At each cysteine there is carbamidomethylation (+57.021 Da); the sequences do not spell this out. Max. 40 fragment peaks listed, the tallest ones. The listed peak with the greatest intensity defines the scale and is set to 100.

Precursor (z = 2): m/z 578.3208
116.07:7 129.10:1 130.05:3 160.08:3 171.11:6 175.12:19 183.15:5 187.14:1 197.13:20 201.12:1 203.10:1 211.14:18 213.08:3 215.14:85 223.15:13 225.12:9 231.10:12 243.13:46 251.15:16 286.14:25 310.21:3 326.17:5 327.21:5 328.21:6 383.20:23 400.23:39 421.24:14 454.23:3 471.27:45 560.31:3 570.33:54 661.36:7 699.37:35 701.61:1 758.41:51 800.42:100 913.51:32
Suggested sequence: ELITEVAPQR (99%)
Mods: none | Cleavages seen: 7 of 9 | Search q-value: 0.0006 | Source protein: ornithine decarboxylase (speF, A0A0H3JCM0) | Location: 267-276 | Organism: Escherichia coli | Precursor neutral mass: 1154.627 Da
Fragment ions:
116.07 7 none
129.10 1 none
130.05 3 none
160.08 3 none
171.11 6 int. VA
175.12 19 y1
183.15 5 none
187.14 1 none
197.13 20 none
201.12 1 none
203.10 1 int. TE-28
211.14 18 none
213.08 3 int. TE-18
215.14 85 a2
223.15 13 none
225.12 9 b2-18
231.10 12 int. TE
243.13 46 b2
251.15 16 none
286.14 25 none
310.21 3 none
326.17 5 none
327.21 5 none
328.21 6 none
383.20 23 y3-17
400.23 39 y3
421.24 14 none
454.23 3 y4-17
471.27 45 y4
560.31 3 none
570.33 54 y5
661.36 7 none
699.37 35 y6
701.61 1 none
758.41 51 none
800.42 100 y7
913.51 32 y8

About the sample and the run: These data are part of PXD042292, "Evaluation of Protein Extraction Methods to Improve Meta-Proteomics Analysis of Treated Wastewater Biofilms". Peptides were produced with trypsin as the protease. The mass spectrometer used for acquisition was Q Exactive HF.